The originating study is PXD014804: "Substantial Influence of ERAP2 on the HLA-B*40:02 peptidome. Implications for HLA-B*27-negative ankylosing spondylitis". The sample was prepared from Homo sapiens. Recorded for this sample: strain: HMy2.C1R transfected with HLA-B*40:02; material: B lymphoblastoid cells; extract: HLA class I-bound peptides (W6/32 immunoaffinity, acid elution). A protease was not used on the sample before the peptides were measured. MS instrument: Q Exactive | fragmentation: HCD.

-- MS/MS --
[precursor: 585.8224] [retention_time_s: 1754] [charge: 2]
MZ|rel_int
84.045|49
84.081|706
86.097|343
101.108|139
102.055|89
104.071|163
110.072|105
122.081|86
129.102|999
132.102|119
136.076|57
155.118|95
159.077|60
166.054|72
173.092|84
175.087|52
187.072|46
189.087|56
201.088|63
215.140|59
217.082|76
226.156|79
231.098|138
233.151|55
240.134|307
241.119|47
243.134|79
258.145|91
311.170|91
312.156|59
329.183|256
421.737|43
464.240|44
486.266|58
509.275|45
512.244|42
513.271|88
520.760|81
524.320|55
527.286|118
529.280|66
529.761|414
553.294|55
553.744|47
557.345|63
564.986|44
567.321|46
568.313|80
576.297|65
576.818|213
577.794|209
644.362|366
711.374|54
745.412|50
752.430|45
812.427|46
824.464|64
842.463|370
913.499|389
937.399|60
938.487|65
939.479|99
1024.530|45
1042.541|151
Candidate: KEAPTPKEGTL [near certain]
Modified residues: none | Chemical formula: C51H87N13O18 | Theoretical neutral mass: 1169.6292 Da | Error: +0.9 ppm | Explained intensity: 56% | Bond coverage: 8 of 10 | From protein: Protein PRRC2A (PRRC2A, P48634) | Residues: 1122-1132 | Observed mass: 1169.630 Da
Peak identities:
84.081,Imm-K-17
913.499,y9
842.463,y8
644.362,y6
86.097,Imm-L/I
240.134,b2-18
329.183,b3
576.818,precursor-18^2
1042.541,y10
101.108,a1
132.102,y1
527.286,b5
311.170,b3-18
258.145,b2
102.055,Imm-E
513.271,PKEGT internal
173.092,EA-28 internal
226.156,PK internal
938.487,b9
201.088,EA internal
159.077,GT internal
312.156,b3-17
215.140,y2-18
233.151,y2
745.412,y7
84.045,Imm-E-18
241.119,b2-17
187.072,EG internal
1024.530,y10-18
752.430,b7
509.275,b5-18
421.737,y8^2